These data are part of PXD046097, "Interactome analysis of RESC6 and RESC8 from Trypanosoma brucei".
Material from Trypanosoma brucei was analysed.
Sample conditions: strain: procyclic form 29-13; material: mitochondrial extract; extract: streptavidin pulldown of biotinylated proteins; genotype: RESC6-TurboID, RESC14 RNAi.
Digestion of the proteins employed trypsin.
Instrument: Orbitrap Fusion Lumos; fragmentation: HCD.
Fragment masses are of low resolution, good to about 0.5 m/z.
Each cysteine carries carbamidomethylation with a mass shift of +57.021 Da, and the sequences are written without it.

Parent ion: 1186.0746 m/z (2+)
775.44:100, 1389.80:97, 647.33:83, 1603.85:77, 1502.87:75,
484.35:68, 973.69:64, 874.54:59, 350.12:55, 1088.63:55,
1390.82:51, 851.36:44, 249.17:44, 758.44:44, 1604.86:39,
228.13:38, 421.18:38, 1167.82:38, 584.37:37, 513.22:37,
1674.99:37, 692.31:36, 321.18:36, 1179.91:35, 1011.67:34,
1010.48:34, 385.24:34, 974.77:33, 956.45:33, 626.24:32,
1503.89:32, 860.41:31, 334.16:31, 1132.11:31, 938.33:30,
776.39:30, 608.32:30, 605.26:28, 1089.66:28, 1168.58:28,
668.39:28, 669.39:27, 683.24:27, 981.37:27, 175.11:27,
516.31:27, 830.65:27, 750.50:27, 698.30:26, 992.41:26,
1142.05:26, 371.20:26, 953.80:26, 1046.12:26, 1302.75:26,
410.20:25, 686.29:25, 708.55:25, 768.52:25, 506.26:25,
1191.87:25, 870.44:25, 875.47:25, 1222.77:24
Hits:
#1 LYSM(ox)DAATLSTLDVVQYYSSK (prob. 99%)
Modified residues: oxidation on M4
Calculated monoisotopic mass: 2370.1301 Da
Bonds covered: 13 of 20
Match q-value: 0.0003
Protein: Kinteoplast poly(A) polymerase complex 1 subunit (Tb11.01.7510, Q381K1)
Location: 353-373
Measured neutral mass: 2370.135 Da
Order taken from the database: L1-D5, T11-L12, S19-K21
Fragment annotation:
a2	249.17
y3	321.18
y4	484.35
b5-H2O	608.32
b5	626.24
y5	647.33
b7-H2O	750.50
y6-NH3	758.44
b7	768.52
y6	775.44
y6 iso1	776.39
b8-H2O	851.36
y7	874.54
y7 iso1	875.47
y8	973.69
y8 iso1	974.77
y9	1088.63
y9 iso1	1089.66
y11	1302.75
y12	1389.80
y12 iso1	1390.82
y13	1502.87
y13 iso1	1503.89
y14	1603.85
y14 iso1	1604.86
y15	1674.99